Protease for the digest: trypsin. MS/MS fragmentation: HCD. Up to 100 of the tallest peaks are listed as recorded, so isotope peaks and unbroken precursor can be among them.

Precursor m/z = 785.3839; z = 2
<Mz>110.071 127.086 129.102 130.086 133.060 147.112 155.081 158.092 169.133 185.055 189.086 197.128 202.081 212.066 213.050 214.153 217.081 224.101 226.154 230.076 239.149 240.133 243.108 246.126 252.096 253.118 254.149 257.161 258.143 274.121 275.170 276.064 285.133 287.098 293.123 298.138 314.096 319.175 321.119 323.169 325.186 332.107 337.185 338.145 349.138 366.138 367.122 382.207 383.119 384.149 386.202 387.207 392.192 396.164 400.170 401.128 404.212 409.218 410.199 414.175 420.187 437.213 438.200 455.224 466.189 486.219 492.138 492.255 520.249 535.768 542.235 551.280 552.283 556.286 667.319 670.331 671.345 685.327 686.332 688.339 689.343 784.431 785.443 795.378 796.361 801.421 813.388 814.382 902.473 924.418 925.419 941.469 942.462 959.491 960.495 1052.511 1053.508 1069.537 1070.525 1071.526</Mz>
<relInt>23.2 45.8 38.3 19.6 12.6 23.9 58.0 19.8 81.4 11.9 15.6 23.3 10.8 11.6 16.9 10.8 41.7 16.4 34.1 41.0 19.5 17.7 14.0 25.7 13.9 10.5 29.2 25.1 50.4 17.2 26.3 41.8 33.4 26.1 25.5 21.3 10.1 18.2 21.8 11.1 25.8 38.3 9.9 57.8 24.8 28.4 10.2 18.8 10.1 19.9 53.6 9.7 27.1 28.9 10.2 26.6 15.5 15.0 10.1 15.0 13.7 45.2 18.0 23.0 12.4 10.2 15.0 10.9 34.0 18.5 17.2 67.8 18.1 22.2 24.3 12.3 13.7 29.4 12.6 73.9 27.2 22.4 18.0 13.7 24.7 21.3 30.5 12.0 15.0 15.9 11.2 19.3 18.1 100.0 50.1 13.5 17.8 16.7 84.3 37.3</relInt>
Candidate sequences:
#1 [Carbamidomethyl]-GDGPVQGTIHFEQK - 0.70
Fragment assignments: 110.071 is imm. H, 129.102 is y1-H2O, 130.086 is y1-NH3, 147.112 is y1, 202.081 is a2, 212.066 is b2-H2O, 230.076 is b2, 254.149 is GPV internal, 257.161 is y2-H2O, 258.143 is y2-NH3, 275.170 is y2, 287.098 is b3, 325.186 is PVQ internal, 366.138 is b4-H2O, 382.207 is GPVQ internal, 384.149 is b4, 386.202 is y3-H2O, 387.207 is y3-H2O iso1, 396.164 is HFE-H2O internal, 404.212 is y3, 409.218 is GTIH internal, 414.175 is HFE internal, 535.768 is y9-NH3++, 542.235 is HFEQ internal, 551.280 is y4, 552.283 is y4 iso1, 670.331 is y5-H2O, 688.339 is y5, 689.343 is y5 iso1, 801.421 is y6, 902.473 is y7, 959.491 is y8, 960.495 is y8 iso1, 1069.537 is y9-H2O, 1070.525 is y9-NH3, 1071.526 is y9-NH3 iso1